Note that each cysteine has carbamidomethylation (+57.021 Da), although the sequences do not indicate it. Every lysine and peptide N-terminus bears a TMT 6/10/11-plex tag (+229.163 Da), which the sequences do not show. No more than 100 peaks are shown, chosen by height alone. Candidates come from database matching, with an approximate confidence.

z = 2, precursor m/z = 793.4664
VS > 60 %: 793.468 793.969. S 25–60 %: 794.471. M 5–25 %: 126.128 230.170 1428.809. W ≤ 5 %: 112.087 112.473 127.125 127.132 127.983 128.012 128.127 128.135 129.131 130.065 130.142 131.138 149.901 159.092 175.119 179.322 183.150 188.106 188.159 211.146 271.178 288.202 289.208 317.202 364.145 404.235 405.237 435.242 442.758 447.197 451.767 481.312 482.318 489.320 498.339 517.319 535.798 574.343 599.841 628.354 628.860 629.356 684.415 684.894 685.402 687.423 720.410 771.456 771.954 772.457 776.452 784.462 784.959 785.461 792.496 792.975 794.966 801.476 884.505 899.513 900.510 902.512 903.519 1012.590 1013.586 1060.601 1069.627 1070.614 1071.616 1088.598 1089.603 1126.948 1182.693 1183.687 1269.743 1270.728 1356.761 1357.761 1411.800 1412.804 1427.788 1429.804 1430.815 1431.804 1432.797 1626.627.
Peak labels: 175.119: y1; 288.202: y2; 498.339: y4; 684.415: y5; 899.513: y7; 1012.590: y8; 1069.627: y9; 1182.693: y10; 1269.743: y11; 317.202: b1; 404.235: b2; 517.319: b3; 574.343: b4; 687.423: b5; 801.476: b6; 902.512: b7; 1088.598: b8; 1411.800: b11; 271.178: y2-NH3; 481.312: y4-NH3; 884.505: b7-H2O; 289.208: a1; 489.320: a3; 1060.601: a8; 784.462: precursor-H2O 2+; 784.959: precursor-NH3 2+; 793.468: precursor 2+; 183.150: internal PI-CO; 211.146: internal PI; 112.087: imm(R-NH3); 159.092: imm(W); 230.170: whole tag; 126.128: reporter ion; 127.125: reporter ion; 127.132: reporter ion; 128.127: reporter ion; 128.135: reporter ion; 129.131: reporter ion; 130.142: reporter ion; 131.138: reporter ion; 405.237: b2 isotope; 482.318: y4-NH3 isotope; 785.461: precursor-NH3 2+ isotope; 793.969: precursor 2+ isotope; 794.471: precursor 2+ 2nd isotope; 794.966: precursor 2+ 3rd isotope; 900.510: y7 isotope; 903.519: b7 isotope; 1013.586: y8 isotope; 1089.603: b8 isotope; 1183.687: y10 isotope; 1412.804: b11 isotope
Candidate peptides:
1) SSIGLNTWPIIR - 99%
PTMs: only the fixed ones
Elemental formula: C70[13C]4H121N18[15N]O19
Precursor mass error: -0.5 ppm
Intensity explained: 86%
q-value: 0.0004
Protein match: Serine racemase (Srr, Q9QZX7)
Protein's organism: Mus musculus
Observed mass: 1584.918 Da

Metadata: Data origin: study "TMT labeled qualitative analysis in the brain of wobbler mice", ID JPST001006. The material is from Mus musculus. Sample details: material: brain; tmt mix: wobbler and wild type; fraction: 5. The peptides come from proteins digested with trypsin. MS used: Q Exactive.